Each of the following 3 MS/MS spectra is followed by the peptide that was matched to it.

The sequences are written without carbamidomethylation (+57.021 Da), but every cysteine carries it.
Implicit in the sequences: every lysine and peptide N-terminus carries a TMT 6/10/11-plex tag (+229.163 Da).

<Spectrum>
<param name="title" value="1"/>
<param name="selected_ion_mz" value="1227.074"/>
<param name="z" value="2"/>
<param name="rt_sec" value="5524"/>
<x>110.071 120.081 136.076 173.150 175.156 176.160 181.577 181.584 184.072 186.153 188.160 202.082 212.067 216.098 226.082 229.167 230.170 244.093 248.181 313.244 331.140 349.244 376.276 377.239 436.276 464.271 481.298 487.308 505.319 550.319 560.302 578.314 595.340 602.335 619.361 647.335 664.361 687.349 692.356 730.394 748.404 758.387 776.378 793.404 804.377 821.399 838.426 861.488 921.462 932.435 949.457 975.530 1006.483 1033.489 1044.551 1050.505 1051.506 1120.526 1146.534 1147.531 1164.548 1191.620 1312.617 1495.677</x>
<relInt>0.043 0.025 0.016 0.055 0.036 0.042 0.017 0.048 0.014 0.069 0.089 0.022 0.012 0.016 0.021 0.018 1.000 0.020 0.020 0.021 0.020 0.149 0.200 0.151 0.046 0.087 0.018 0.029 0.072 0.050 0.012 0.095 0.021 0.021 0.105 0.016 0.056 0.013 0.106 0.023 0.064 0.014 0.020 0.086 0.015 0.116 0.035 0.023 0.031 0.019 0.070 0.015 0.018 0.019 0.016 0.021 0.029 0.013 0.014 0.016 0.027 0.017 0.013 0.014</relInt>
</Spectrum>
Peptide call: FSNNEQTNFS(+79.97)NIENEK (0.99)
Annotation:
| m/z | ion |
|---|---|
| 376.276 | y1 |
| 505.319 | y2 |
| 619.361 | y3 |
| 748.404 | y4 |
| 861.488 | y5 |
| 975.530 | y6 |
| 377.239 | b1 |
| 464.271 | b2 |
| 578.314 | b3 |
| 692.356 | b4 |
| 821.399 | b5 |
| 949.457 | b6 |
| 1050.505 | b7 |
| 1164.548 | b8 |
| 487.308 | y2-H2O |
| 602.335 | y3-NH3 |
| 730.394 | y4-H2O |
| 1044.551 | y7-H3PO4 |
| 1191.620 | y8-H3PO4 |
| 560.302 | b3-H2O |
| 804.377 | b5-NH3 |
| 932.435 | b6-NH3 |
| 1146.534 | b8-H2O |
| 1147.531 | b8-NH3 |
| 349.244 | a1 |
| 436.276 | a2 |
| 550.319 | a3 |
| 664.361 | a4 |
| 793.404 | a5 |
| 921.462 | a6 |
| 184.072 | int(SN-H2O) |
| 202.082 | int(SN) |
| 216.098 | int(TN) |
| 226.082 | int(NE-H2O) |
| 244.093 | int(NE) |
| 120.081 | F immonium |
| 230.170 | cleaved tag |

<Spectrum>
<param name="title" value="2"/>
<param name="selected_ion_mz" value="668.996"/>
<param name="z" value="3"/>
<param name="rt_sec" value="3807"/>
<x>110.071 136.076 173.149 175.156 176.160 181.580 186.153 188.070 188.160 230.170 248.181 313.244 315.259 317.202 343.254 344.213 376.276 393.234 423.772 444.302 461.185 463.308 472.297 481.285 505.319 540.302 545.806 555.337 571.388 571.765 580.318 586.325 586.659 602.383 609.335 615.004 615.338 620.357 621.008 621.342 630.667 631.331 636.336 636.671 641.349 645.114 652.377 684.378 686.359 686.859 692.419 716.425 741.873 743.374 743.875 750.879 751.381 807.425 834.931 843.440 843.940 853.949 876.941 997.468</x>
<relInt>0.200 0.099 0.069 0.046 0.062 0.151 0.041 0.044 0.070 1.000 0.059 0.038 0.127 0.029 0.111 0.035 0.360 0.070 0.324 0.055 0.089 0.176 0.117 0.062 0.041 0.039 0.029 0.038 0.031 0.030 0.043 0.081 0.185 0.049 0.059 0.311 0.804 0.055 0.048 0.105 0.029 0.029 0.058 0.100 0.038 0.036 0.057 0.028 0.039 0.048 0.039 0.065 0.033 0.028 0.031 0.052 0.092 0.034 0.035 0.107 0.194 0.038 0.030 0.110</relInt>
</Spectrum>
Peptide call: IEM(+15.99)ES(+79.97)EDLNRSK (0.99)
Annotation:
| m/z | ion |
|---|---|
| 376.276 | y1 |
| 463.308 | y2 |
| 423.772 | y5²⁺ |
| 481.285 | y6²⁺ |
| 545.806 | y7²⁺ |
| 343.254 | b1 |
| 472.297 | b2 |
| 602.383 | y3-NH3 |
| 716.425 | y4-NH3 |
| 580.318 | y8-H3PO4²⁺ |
| 555.337 | b3-CH4SO |
| 684.378 | b4-CH4SO |
| 315.259 | a1 |
| 444.302 | a2 |
| 636.336 | p-H3PO4³⁺ |
| 230.170 | cleaved tag |
| 636.671 | p-H3PO4³⁺ iso1 |

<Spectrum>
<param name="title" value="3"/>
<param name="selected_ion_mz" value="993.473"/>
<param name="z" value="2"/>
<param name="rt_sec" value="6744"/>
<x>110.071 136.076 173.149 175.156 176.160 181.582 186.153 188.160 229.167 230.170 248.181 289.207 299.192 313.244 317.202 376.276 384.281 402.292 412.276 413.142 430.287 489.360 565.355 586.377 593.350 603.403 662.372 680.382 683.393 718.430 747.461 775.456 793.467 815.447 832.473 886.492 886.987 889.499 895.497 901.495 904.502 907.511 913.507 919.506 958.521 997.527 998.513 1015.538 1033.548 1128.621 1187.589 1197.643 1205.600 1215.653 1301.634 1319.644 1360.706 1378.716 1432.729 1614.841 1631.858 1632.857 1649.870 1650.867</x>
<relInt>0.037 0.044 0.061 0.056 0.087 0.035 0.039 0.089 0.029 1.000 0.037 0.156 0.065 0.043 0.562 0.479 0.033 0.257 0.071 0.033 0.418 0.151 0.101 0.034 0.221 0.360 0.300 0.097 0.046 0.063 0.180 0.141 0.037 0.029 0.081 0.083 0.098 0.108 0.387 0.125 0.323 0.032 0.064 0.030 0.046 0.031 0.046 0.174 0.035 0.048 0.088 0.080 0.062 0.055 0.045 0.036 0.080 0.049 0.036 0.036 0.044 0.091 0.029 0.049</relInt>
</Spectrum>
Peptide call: SIYS(+79.97)INS(+79.97)NDNLK (0.99)
Annotation:
| m/z | ion |
|---|---|
| 376.276 | y1 |
| 489.360 | y2 |
| 603.403 | y3 |
| 718.430 | y4 |
| 832.473 | y5 |
| 317.202 | b1 |
| 430.287 | b2 |
| 593.350 | b3 |
| 586.377 | y3-NH3 |
| 815.447 | y5-NH3 |
| 901.495 | y6-H3PO4 |
| 1015.538 | y7-H3PO4 |
| 1128.621 | y8-H3PO4 |
| 412.276 | b2-H2O |
| 662.372 | b4-H3PO4 |
| 775.456 | b5-H3PO4 |
| 889.499 | b6-H3PO4 |
| 289.207 | a1 |
| 402.292 | a2 |
| 565.355 | a3 |
| 136.076 | Y immonium |
| 230.170 | cleaved tag |

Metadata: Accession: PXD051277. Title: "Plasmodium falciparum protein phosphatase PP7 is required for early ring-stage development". The sample under study is from Plasmodium falciparum 3D7. Experimental condition: strain: 3D7 DiCre PP7-HA:loxP; material: schizonts (saponin-lysed parasite pellet); medium: RPMI 1640 with Albumax II in human erythrocytes; extract: SMOAC phosphopeptide enrichment, basic reversed-phase fractionation; tmt channels: vehicle (DMSO) vs rapamycin-induced PP7 disruption, 5 each; fraction: fraction 4. Proteolysis: trypsin. Instrument: Orbitrap Eclipse; fragmentation: HCD.